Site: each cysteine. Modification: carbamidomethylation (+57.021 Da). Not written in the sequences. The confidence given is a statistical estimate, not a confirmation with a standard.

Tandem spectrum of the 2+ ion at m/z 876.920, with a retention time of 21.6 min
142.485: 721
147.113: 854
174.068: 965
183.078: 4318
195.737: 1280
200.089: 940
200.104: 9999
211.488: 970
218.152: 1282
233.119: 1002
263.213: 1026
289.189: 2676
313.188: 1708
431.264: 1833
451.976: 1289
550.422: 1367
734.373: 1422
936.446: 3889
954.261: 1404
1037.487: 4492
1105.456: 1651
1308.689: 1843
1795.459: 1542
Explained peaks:
| m/z | ion |
|---|---|
| 147.113 | y1 +K |
| 218.152 | y2 +A |
| 289.189 | y3 +A |
| 431.264 | y5 +AA |
| 734.373 | y8 +STD |
| 1037.487 | y11 +TSD |
| 200.104 | b2 +AQ |
| 313.188 | b3 +L |
| 183.078 | b2-NH3 |
Match: AQLSSTQTSDSTDAAAAK
Assignment confidence: 0.90
Formula: C69H117N21O32
Matched intensity: 59%
Bond coverage: 8 of 17
Protein match: Tubulin epsilon and delta complex protein 2 (TEDC2, Q7L2K0)
Protein positions: 223-240
Protein's organism: Homo sapiens

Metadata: Sample species: Homo sapiens. Precursors were fragmented using HCD.